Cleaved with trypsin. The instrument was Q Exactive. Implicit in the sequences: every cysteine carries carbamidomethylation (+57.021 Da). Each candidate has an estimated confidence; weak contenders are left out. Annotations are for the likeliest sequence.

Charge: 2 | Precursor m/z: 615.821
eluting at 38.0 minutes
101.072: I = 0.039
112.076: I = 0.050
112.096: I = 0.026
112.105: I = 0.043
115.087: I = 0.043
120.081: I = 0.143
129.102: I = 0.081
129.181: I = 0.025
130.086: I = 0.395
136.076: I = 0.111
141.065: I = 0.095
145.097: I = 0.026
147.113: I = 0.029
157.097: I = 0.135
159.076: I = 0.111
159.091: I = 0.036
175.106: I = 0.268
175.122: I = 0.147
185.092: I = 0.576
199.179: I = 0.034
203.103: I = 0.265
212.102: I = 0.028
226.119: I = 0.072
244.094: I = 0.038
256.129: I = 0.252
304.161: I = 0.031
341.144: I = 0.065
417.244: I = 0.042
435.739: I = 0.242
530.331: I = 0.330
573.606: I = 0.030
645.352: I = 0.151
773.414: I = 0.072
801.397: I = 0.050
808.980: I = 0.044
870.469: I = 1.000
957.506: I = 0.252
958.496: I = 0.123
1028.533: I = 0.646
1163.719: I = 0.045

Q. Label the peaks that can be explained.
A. 175.12 (y1), 304.16 (y2), 417.24 (y3), 530.33 (y4), 645.35 (y5), 773.41 (y6), 870.47 (y7), 435.74 (y7^2), 957.51 (y8), 1028.53 (y9), 203.10 (b2), 185.09 (b2-18), 256.13 (b3-18), 175.11 (a2), 141.07 (int(AS-18)), 159.08 (int(AS)), 226.12 (int(PQ)), 244.09 (int(QD)), 341.14 (int(PQD)), 101.07 (Imm-Q)

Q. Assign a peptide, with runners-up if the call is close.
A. TTASPQDLLER, very strong

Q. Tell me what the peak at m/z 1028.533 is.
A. At m/z 1028.533: y9, corresponding to the last 9 residues (ASPQDLLER), charge 1+.